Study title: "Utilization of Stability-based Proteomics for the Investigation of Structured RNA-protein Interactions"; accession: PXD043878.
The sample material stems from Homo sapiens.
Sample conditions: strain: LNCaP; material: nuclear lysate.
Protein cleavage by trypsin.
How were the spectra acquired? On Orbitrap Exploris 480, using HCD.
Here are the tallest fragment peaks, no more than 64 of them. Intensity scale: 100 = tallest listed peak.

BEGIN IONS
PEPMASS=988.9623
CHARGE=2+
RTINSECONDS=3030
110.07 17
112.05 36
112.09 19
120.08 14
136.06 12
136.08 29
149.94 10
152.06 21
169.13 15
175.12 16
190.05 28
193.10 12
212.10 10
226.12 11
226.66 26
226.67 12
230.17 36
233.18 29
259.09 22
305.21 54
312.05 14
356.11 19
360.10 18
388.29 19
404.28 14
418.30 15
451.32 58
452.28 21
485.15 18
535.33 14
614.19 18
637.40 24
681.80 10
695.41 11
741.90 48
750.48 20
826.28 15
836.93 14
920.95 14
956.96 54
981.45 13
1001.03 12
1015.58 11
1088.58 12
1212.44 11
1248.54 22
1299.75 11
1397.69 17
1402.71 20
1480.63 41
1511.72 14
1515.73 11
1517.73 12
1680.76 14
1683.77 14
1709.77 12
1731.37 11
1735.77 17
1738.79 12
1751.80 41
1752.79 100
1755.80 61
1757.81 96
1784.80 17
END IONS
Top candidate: [+42.0106]-M[+15.9949]DDEEETYRLWK[+304.2071] (90%)
Elemental formula: C80[13C]7H130N18[15N]2O30S | Calculated monoisotopic mass: 1975.9158 Da | Error: -2.9 ppm | Bonds covered: 5 of 11 | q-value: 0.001 | From protein: DNA-directed RNA polymerases I, II, and III subunit RPABC1 (POLR2E, P19388) | Order taken from the database: D3-R9
Peak annotations: 112.09 is imm(R-NH3), 136.08 is imm(Y), 190.05 is b1, 305.21 is tag ion, 356.11 is b3-CH4SO, 451.32 is y1, 485.15 is b4-CH4SO, 614.19 is b5-CH4SO, 637.40 is y2, 750.48 is y3, 836.93 is y10 2+, 956.96 is precursor-CH4SO 2+